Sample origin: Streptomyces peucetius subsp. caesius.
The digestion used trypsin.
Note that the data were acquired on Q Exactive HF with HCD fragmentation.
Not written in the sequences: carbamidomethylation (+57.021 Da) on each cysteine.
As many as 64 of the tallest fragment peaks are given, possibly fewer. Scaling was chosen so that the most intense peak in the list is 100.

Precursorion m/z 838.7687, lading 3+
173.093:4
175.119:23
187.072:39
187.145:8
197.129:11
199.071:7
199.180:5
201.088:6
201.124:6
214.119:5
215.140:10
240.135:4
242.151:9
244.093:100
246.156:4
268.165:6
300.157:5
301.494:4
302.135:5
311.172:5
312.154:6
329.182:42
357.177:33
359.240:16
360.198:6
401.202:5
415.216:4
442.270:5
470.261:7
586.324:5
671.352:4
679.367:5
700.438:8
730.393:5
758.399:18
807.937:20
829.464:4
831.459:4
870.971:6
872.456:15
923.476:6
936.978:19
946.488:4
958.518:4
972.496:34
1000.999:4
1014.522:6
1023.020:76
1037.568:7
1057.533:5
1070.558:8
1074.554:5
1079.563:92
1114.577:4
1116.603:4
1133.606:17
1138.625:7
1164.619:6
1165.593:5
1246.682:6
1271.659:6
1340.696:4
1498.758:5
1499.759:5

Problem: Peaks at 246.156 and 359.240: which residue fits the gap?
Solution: Delta = 113.084; match: leucine or isoleucine (L/I) (residue mass 113.084).

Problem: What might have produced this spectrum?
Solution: DAGILTAEEVGTWGREEVLELAR, very high

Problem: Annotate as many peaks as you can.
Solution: y1 (175.119), y2 (246.156), y3 (359.240), y6 (700.438), y8 (958.518), y10 2+ (586.324), y11 2+ (679.367), y13 2+ (758.399), y14 2+ (807.937), y15 2+ (872.456), y16 2+ (936.978), y17 2+ (972.496), y18 2+ (1023.020), y19 2+ (1079.563), y21 2+ (1164.619), b2 (187.072), b3 (244.093), b4 (357.177), b5 (470.261), y11-NH3 (1340.696), y13-NH3 (1498.758), y19-H2O 2+ (1070.558), a4 (329.182), a5 (442.270), int TA (173.093), int LT-CO (187.145), int LT-H2O (197.129), int AE (201.088), int LT (215.140), int AGI (242.151), int TAE (302.135), int LTAE (415.216), y13-NH3 13C (1499.759)

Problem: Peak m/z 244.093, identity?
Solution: The peak at m/z 244.093 is assigned to b3, which represents the first 3 residues (DAG), charge 1+.

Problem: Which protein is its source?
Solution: Decarboxylase (OGH68_12830, A0ABY6I5K1), residues 151 to 173.

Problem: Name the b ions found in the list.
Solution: b2, b3, b4 and b5.